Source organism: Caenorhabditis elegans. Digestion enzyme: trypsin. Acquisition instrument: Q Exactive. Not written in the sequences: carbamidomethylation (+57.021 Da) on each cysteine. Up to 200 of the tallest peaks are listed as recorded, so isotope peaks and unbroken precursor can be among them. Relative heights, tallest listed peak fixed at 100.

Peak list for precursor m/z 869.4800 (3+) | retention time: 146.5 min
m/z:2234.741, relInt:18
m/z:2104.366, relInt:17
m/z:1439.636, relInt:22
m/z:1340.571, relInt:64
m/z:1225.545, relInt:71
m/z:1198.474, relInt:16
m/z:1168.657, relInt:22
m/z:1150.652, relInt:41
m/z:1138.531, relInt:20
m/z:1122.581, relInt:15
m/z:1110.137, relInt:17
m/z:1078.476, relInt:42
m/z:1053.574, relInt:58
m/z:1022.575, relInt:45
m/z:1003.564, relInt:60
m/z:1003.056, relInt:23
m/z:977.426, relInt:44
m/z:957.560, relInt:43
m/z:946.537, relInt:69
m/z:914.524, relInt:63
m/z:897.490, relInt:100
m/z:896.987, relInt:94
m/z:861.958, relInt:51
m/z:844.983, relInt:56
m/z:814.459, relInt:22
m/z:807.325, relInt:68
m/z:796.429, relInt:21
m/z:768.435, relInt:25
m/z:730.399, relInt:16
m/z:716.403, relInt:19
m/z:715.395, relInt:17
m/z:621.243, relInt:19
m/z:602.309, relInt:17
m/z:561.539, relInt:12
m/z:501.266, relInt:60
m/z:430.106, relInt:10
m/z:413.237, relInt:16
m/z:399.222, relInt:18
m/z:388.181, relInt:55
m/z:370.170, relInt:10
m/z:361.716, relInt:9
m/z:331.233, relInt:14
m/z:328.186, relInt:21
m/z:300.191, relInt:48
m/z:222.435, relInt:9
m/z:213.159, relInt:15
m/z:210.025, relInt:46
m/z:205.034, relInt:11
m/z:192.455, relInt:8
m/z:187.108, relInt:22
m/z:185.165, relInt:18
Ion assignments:
ion	m/z
y17++ iso1	897.49
y17++	896.99
y18++	946.54
y9	914.52
b5	501.27
y20++	1053.57
b4	388.18
y11	1150.65
y15++	768.44
y19++	1003.06
b8	814.46
b8-NH3++	399.22
b6	602.31
y21++	1110.14
b7	715.40
y7	730.40
y8-H2O++	413.24
y3	331.23
b4-H2O	370.17
Candidate peptides:
1. SGKDLTLVAWGTQVHVALEAAQLAK (0.90)
Precursor mass error: -1.8 ppm
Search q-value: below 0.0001
From protein: 2-oxoisovalerate dehydrogenase subunit beta, mitochondrial (bckd-1b, Q93619)
Protein's organism: Caenorhabditis elegans
Residues the ladder does not order: S1-D4, A9-W10, G11-V14, H15-V16, A17-L18, E19-Q22, L23-K25